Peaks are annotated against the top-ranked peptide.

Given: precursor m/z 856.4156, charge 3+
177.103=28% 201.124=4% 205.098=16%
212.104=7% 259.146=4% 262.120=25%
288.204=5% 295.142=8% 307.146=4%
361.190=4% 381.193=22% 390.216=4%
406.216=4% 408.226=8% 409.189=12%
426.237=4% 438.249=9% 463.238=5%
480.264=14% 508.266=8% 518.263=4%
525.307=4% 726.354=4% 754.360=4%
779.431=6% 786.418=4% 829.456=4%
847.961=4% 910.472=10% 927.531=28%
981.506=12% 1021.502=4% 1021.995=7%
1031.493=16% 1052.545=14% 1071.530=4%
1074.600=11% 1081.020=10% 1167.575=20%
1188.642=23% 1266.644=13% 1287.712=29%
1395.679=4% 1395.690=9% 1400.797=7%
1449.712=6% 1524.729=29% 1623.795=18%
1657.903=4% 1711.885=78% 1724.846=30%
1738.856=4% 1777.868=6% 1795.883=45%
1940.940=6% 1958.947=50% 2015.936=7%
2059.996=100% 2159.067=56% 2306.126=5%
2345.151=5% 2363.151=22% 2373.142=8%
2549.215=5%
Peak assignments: {"438.249": "y3 +PH(+57.02)K", "779.431": "y6 +NAR", "390.216": "y6++", "910.472": "y7 +M", "981.506": "y8 +A", "1052.545": "y9 +A", "1167.575": "y10 +D", "1266.644": "y11 +V", "1395.679": "y12 +E", "1524.729": "y13 +E", "1623.795": "y14 +V", "1724.846": "y15 +T", "1795.883": "y16 +A", "1958.947": "y17 +Y", "2059.996": "y18 +T", "2159.067": "y19 +V", "2306.126": "y20 +F", "2363.151": "y21 +G", "205.098": "b2 +GF", "262.120": "b3 +G", "409.189": "b4 +F", "518.263": "y9-NH3++", "1777.868": "y16-H2O", "1940.940": "y17-H2O", "1021.502": "y18-H2O++", "1021.995": "y18-NH3++", "1071.530": "y19-NH3++", "2345.151": "y21-H2O", "754.360": "b7-H2O", "177.103": "a2", "381.193": "a4", "201.124": "int. VT"}
Shortlist:
1) GFGFVTYATVEEVDAAMNARPH(+57.02)K | fair, 70%
Measured neutral mass: 2566.225 Da

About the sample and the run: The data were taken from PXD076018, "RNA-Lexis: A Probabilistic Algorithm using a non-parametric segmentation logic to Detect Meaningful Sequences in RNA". Species sampled: Homo sapiens. Protease for the digest: trypsin. Mass spectrometer: Orbitrap Exploris 480. Fragments with a clear isotope pattern were recalculated as singly charged ions.